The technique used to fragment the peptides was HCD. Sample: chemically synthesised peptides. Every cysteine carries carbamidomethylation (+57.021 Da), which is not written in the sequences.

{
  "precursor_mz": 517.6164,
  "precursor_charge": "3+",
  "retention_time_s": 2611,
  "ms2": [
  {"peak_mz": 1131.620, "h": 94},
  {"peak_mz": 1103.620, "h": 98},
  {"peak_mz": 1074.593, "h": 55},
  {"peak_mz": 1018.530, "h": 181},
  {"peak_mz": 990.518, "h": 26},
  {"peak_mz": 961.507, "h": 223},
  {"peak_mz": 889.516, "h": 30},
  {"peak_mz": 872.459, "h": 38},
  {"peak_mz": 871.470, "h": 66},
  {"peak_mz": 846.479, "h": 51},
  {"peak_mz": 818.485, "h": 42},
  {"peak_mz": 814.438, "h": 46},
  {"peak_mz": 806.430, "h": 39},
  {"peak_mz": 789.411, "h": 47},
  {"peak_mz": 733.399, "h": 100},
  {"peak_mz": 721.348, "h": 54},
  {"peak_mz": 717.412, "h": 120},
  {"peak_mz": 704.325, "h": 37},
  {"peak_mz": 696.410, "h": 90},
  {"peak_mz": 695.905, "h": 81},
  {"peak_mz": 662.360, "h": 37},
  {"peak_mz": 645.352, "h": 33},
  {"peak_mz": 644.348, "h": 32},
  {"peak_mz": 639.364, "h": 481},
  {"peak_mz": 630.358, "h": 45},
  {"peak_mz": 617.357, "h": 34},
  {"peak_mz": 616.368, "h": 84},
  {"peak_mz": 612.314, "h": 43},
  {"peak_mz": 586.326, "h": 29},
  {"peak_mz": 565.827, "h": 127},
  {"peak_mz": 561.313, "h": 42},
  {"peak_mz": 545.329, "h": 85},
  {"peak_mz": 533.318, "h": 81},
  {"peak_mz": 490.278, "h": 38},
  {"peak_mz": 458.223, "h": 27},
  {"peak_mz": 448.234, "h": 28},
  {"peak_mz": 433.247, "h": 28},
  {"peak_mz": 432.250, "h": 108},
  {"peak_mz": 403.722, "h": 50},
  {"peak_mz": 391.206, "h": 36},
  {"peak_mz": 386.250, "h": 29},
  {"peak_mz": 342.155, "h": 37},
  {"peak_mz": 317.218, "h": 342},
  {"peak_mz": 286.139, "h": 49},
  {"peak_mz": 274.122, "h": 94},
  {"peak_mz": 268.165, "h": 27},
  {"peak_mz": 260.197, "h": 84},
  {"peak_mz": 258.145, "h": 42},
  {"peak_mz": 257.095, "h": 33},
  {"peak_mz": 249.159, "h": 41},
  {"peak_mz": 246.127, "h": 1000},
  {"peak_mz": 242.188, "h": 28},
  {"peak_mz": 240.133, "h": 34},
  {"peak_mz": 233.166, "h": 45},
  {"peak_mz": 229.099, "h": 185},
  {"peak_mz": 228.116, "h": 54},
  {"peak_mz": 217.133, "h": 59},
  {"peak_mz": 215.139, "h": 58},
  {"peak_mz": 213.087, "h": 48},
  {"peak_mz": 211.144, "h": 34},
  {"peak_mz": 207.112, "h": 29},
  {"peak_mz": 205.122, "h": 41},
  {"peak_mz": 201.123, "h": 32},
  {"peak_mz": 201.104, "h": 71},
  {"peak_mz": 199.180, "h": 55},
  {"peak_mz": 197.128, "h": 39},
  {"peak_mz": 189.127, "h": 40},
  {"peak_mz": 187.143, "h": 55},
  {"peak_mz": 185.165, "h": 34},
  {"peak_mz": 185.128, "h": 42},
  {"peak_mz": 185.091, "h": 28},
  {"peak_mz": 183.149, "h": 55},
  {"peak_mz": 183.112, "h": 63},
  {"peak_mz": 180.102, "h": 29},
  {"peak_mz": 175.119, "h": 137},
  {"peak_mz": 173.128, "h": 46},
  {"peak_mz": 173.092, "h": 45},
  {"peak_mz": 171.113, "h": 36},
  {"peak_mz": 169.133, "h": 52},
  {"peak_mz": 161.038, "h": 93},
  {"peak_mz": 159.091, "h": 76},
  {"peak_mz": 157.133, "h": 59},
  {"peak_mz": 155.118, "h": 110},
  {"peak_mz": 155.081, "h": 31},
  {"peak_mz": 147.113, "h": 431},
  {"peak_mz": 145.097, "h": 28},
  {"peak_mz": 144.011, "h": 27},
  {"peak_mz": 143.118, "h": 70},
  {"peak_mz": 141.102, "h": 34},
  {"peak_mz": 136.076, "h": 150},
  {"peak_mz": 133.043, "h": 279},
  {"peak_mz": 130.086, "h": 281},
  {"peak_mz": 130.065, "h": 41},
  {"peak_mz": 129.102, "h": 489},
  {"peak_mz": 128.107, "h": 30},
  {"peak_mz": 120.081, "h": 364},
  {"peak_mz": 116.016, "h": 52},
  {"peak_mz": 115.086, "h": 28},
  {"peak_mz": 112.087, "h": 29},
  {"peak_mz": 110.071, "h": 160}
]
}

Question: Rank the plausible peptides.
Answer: CLFSRGITALDGLK (99%)

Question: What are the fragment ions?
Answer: 112.087 [immonium R-NH3], 120.081 [immonium F], 129.102 [y1-H2O], 130.086 [y1-NH3], 133.043 [a1], 143.118 [internal GI-CO], 145.097 [internal TA-CO], 147.113 [y1], 155.081 [internal TA-H2O], 157.133 [internal AL-CO], 171.113 [internal GI], 173.092 [internal TA], 185.128 [internal AL], 187.143 [internal IT-CO], 197.128 [internal IT-H2O], 215.139 [internal IT], 242.188 [y2-H2O], 246.127 [a2], 260.197 [y2], 274.122 [b2], 286.139 [internal LDG], 317.218 [y3], 391.206 [internal FSR], 432.250 [y4], 448.234 [internal FSRG], 545.329 [y5], 565.827 [y11^2], 616.368 [y6], 630.358 [y12-H2O^2], 639.364 [y12^2], 695.905 [y13^2], 696.410 [y13^2+i], 704.325 [b6-NH3], 717.412 [y7], 721.348 [b6]

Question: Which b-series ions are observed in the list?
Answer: b2 and b6.